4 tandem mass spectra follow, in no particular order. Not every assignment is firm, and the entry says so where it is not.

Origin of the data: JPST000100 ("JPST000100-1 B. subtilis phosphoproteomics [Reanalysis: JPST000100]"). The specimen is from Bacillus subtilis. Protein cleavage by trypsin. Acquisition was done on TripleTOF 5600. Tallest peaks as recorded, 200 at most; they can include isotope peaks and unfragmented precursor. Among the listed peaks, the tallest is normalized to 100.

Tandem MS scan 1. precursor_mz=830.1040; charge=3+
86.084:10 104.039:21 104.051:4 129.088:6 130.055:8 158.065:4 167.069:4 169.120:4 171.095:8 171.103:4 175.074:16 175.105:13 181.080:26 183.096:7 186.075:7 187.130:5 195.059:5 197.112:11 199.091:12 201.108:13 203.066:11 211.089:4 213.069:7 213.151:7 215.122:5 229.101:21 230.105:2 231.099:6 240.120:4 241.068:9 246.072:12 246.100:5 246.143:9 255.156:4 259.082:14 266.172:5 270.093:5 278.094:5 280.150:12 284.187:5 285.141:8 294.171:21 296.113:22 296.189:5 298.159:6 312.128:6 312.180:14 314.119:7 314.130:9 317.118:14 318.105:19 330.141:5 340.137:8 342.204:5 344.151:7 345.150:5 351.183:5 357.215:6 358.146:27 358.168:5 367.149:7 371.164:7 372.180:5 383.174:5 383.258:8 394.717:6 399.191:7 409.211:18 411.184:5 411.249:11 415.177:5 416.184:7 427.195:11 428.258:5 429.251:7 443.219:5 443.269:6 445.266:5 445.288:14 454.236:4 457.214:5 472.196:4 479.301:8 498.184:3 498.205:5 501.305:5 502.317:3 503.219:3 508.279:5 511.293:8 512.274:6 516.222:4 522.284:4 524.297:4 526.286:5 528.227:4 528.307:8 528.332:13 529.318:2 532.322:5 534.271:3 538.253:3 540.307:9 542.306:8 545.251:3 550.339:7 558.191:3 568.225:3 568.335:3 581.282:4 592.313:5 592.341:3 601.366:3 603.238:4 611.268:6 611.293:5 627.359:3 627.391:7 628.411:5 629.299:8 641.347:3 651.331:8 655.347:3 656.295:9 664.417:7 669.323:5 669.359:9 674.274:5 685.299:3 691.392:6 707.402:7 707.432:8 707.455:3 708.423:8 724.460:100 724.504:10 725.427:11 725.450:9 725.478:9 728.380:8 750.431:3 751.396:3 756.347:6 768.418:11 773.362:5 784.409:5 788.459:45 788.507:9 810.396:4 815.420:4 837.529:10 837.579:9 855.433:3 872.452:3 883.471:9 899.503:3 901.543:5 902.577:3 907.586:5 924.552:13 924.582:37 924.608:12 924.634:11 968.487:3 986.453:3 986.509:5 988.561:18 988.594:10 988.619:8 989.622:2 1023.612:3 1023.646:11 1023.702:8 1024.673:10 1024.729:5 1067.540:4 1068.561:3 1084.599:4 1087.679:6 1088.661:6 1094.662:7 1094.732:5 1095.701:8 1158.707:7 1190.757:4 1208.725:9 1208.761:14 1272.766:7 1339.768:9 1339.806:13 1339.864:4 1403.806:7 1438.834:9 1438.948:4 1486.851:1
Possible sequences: {"MADPTIVEEVMNAVSIPVM[+15.9949]AKAR": "uncertain, 60%", "other": "uncertain, 40%"}
Ion assignments:
988.561	y9
445.288	y4
837.529	y8-CH4SO
629.299	b6
627.391	y6-CH4SO
1094.662	y11-CH4SO
691.392	y6
498.205	b5-H2O
428.258	y4-NH3
104.051	imm. M
986.453	b9

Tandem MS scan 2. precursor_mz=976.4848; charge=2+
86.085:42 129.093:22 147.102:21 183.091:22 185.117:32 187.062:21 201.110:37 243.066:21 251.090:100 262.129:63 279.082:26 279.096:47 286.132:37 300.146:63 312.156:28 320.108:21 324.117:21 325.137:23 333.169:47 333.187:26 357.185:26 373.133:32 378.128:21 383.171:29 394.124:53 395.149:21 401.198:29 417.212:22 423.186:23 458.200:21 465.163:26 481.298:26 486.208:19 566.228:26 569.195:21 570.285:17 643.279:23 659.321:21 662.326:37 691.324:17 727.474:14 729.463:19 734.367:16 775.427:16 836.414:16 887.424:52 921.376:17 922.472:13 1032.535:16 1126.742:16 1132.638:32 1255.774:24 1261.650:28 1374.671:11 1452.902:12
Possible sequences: {"LADYDINDEQLDTIADK": "probable, 90%"}
Mods: none
Error: +25.2 ppm
Intensity explained: 6%
Protein match: Probable NADH-dependent butanol dehydrogenase 1 (yugJ, O05239)
Protein positions: 345-361
Organism: Bacillus subtilis
Ion assignments:
662.326	y6
691.324	b6
775.427	y7
1032.535	y9
1374.671	y12

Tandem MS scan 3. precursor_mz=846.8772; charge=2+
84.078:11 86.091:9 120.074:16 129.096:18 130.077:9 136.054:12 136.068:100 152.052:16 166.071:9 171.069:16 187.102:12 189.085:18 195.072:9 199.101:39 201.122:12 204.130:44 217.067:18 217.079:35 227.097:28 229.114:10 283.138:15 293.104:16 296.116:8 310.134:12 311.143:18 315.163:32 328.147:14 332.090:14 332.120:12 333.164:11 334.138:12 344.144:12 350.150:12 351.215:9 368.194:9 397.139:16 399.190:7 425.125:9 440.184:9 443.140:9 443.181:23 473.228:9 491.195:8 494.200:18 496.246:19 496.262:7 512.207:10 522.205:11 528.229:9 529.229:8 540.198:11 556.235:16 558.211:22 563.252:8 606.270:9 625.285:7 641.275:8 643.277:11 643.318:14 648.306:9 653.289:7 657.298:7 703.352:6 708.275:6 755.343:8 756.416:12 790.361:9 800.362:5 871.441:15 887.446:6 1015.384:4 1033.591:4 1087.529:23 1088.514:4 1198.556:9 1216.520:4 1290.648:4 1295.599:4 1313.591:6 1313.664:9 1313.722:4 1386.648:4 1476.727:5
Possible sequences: {"TDYPETDDLFYEGK": "probable, 90%"}
Mods: none
Error: +11.6 ppm
Intensity explained: 14%
Protein match: Putative phosphatase YkrA (ykrA, Q45494)
Protein positions: 128-141
Organism: Bacillus subtilis
Ion assignments:
217.079	b2
315.163	y3-H2O
496.246	y4
189.085	a2
643.318	y5
648.306	y11-H2O²⁺
657.298	y11²⁺
1313.591	y11
1216.520	y10
1295.599	y11-H2O

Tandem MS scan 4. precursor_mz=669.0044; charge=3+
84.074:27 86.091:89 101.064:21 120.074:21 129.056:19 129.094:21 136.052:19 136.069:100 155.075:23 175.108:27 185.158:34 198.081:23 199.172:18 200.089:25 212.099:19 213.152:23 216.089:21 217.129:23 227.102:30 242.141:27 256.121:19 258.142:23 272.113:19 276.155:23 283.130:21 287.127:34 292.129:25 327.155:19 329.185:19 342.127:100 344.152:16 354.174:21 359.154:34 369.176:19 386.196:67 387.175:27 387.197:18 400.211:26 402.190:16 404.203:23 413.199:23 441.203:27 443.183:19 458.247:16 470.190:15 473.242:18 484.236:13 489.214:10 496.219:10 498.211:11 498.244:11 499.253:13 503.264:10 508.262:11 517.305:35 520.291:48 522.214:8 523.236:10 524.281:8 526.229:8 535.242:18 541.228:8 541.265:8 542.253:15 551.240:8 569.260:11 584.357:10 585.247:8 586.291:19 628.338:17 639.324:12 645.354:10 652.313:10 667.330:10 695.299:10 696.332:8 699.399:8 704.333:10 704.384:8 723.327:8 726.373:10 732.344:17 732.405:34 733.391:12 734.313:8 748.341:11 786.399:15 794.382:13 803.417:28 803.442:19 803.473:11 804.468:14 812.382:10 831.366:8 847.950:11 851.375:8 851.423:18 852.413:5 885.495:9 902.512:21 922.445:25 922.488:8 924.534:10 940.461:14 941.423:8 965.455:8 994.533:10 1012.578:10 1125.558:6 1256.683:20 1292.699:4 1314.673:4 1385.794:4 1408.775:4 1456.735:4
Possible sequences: {"AGAATPEDVGAYVASQLQEK": "probable, 90%"}
Mods: none
Error: +5.7 ppm
Intensity explained: 17%
Protein match: Nitrate reductase alpha chain (narG, P42175)
Protein positions: 666-685
Organism: Bacillus subtilis
Ion assignments:
386.196	y3-H2O
517.305	y4
803.417	y7
922.445	b11-H2O
258.142	y2-H2O
276.155	y2
902.512	y8
354.174	b5-H2O
387.197	y3-H2O 13C
628.338	y5-NH3
786.399	y7-NH3
794.382	b9-H2O
695.299	b8-H2O
812.382	b9
645.354	y5
524.281	y9-H2O²⁺
851.375	b10-H2O
1292.699	y12